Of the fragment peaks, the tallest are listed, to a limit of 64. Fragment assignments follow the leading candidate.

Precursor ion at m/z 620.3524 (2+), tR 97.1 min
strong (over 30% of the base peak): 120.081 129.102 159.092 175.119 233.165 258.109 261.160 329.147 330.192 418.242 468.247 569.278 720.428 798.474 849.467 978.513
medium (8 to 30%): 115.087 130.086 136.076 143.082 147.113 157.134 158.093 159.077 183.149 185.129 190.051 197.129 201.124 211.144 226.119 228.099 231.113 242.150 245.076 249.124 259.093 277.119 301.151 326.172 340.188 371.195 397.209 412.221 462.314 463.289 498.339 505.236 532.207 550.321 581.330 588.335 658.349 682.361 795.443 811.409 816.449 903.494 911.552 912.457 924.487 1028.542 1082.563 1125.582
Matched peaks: 147.113 y1 +K, 588.335 y5, 798.474 y7 +PI, 911.552 y8 +L, 143.082 b2 +AA, 258.109 b3 +D, 329.147 b4 +A, 129.102 y1-H2O, 130.086 y1-NH3, 201.124 y2-NH3, 115.087 a2, 301.151 a4, 340.188 int. PIE, 371.195 int. IEQ, 397.209 int. DALP, 468.247 int. PIEQ, 581.330 int. PIEQI
Peptide call: AADALPIEQIAK - confident
Modified residues: none
Molecular formula: C55H94N14O18
Theoretical neutral mass: 1238.6871 Da
Matched intensity: 32%
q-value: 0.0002
Source protein: F420-dependent glucose-6-phosphate dehydrogenase (fgd1, P9WNE1)
Residues: 271-282
Neutral mass: 1238.690 Da
Order taken from the database: P6-I7, E8-A11
Apparently also in the isolation window: LFEEVASSTKK, 2+, precursor 619.84. Ions: 261.160 b2, 463.289 y4, 550.321 y5, 720.428 y7, 849.467 y8, 978.513 y9, 1125.582 y10

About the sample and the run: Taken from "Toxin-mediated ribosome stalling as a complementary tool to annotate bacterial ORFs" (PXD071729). The biological material was derived from Mycobacterium tuberculosis H37Rv. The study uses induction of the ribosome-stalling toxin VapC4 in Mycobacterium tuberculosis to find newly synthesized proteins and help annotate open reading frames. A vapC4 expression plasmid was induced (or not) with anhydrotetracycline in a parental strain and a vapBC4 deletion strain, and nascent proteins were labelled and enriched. The peptides come from proteins digested with trypsin. MS instrument: Orbitrap Eclipse.